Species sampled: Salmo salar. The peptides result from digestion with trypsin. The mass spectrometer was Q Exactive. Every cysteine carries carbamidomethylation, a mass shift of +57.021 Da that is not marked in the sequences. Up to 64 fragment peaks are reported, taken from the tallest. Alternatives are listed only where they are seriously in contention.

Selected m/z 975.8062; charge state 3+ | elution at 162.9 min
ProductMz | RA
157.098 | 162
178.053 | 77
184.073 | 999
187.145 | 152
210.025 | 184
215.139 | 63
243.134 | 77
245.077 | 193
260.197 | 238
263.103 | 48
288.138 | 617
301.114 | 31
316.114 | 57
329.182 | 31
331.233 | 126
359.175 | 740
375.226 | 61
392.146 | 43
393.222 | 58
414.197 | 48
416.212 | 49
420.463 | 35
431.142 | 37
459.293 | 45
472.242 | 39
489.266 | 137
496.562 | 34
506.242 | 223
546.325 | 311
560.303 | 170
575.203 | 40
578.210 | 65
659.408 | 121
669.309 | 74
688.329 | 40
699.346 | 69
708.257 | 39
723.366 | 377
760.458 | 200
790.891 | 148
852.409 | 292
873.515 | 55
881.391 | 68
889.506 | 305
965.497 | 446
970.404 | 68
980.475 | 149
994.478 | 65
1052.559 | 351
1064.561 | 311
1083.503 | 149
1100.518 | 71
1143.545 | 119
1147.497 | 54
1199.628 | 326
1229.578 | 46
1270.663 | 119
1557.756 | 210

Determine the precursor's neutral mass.
Mass (neutral) 2924.397 Da, computed as (m/z − 1.00728) × 3.

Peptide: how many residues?
Residues: 25.

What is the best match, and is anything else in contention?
{"TINSPWCQLFDEADALVLEYANDLK": "99%"}

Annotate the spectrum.
187.145	a2
215.139	b2
260.197	y2
301.114	internal-AND
316.114	internal-DEA
329.182	b3
375.226	y3
392.146	internal-FDE
414.197	internal-ANDL
416.212	b4
431.142	internal-DEAD
472.242	y4-NH3
489.266	y4
560.303	y5
699.346	b6
723.366	y6
852.409	y7
965.497	y8
970.404	b8-NH3
1064.561	y9
1100.518	b9
1229.578	b10-H2O

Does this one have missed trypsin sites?
Missed cleavages: none.

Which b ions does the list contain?
b2, b3, b4, b6 and b9.

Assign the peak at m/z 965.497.
The peak at m/z 965.497 is assigned to y8, which represents the last 8 residues (LEYANDLK), charge 1+.